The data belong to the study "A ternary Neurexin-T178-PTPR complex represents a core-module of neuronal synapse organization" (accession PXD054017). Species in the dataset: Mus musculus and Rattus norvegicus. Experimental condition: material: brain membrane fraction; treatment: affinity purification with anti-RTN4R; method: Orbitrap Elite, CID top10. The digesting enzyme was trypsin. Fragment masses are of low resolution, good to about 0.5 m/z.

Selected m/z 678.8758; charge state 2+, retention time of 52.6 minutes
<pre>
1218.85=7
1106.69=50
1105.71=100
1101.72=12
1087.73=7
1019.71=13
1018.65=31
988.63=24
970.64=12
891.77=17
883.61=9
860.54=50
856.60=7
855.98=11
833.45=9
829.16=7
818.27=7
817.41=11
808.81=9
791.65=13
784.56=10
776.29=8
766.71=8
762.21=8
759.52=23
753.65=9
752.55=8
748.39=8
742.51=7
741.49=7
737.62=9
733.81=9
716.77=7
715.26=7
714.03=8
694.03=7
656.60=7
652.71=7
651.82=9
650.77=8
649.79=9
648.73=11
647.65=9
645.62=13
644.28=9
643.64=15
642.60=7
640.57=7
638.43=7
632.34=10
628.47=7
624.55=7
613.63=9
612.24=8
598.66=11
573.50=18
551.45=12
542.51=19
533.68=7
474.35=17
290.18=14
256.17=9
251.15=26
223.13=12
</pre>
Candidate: AAILQTE(cam)VDALR
Assignment confidence: 90%
Chemical formula: C58H101N17O20; Mass error: -2.8 ppm; Explained intensity: 29%; Bonds covered: 7 of 11; Residues the ladder does not order: A2-I3, D9-R12
Labelled peaks: 256.17 (b(3)) | 474.35 (y(4)) | 542.51 (y(9)-H2O++) | 551.45 (y(9)++) | 573.50 (y(5)) | 643.64 (y(11)++) | 741.49 (y(6)-H2O) | 742.51 (y(6)-NH3) | 759.52 (y(6)) | 784.56 (b(7)) | 860.54 (y(7)) | 883.61 (b(8)) | 970.64 (y(8)-H2O or a(9)) | 988.63 (y(8)) | 1101.72 (y(9))